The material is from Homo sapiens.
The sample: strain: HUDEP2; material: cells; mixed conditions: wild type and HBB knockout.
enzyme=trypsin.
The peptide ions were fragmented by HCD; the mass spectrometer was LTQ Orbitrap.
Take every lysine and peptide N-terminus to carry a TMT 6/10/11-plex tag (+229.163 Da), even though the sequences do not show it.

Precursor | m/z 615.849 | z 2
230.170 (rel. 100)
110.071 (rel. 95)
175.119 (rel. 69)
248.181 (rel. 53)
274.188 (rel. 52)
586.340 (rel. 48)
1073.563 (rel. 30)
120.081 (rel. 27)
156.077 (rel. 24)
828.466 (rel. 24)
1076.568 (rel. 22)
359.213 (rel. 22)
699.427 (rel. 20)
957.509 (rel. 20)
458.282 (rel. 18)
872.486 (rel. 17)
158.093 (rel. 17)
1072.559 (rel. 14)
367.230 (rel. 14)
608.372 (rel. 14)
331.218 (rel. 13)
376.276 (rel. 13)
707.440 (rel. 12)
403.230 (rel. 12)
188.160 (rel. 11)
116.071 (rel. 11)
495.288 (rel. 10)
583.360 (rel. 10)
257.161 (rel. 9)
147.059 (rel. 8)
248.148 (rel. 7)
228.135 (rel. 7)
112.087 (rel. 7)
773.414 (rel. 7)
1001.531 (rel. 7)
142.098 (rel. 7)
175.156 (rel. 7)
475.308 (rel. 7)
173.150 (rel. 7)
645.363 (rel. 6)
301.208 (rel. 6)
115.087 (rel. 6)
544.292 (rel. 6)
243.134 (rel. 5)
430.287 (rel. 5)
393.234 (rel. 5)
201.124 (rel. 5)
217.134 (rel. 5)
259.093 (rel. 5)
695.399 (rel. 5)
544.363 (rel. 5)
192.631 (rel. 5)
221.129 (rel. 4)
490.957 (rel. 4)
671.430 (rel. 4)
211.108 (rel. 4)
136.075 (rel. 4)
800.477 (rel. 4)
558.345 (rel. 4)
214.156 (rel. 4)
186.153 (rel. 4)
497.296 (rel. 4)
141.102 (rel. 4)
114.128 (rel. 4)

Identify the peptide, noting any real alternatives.
EVQIEEVR
Confidence in the match: very high

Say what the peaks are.
imm. R-NH3 at 112.087, y1-NH3 at 158.093, y1 at 175.119, whole tag at 230.170, y2-NH3 at 257.161, y2 at 274.188, a1 at 331.218, b1 at 359.213, y3 at 403.230, a2 at 430.287, b2 at 458.282, a3 at 558.345, b3 at 586.340, y5 at 645.363, a4 at 671.430, b4 at 699.427, y6 at 773.414, a5 at 800.477, b5 at 828.466, y7 at 872.486, b6 at 957.509

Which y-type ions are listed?
y1, y2, y3, y5, y6 and y7.

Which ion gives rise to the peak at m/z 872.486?
Ion: y7. m/z: 872.486. Corresponds to the last 7 residues (VQIEEVR), charge 1+.